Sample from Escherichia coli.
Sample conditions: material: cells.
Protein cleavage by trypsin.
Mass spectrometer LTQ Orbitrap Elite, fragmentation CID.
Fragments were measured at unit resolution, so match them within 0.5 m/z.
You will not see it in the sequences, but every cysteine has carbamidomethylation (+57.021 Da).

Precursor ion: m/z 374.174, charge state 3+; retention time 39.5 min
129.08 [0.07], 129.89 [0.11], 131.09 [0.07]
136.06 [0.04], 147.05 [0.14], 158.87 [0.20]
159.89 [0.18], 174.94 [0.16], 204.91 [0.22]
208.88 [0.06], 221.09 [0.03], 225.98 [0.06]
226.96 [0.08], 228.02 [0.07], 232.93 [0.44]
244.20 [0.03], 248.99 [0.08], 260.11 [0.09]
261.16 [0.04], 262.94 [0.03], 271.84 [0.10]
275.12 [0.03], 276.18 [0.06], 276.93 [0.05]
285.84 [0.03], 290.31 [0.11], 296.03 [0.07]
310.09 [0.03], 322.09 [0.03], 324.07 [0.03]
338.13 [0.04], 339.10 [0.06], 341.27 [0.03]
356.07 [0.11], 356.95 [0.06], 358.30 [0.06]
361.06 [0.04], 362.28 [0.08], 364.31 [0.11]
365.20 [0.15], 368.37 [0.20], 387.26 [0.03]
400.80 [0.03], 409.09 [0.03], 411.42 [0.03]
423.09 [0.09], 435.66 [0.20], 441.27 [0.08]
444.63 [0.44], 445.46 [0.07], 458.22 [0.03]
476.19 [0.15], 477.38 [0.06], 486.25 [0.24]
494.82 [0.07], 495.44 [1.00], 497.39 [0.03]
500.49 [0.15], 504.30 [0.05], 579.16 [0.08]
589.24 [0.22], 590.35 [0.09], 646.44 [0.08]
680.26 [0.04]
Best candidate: MTAHTPCFR (confident)
Formula: C47H73N15O13S2; Theoretical neutral mass: 1119.4954 Da; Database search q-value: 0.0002; Order not shown by the fragments: P6-C7
Fragment annotation:
y8(2+) 495.44
b2 232.93
y7(2+) 444.63
a2 204.91
p-H2O(3+) 368.37
y1 174.94
y4(2+) 290.31
b5(2+) 271.84
b4-H2O 423.09
b4 441.27
y4 579.16
y5 680.26
y6(2+) 409.09
y2 322.09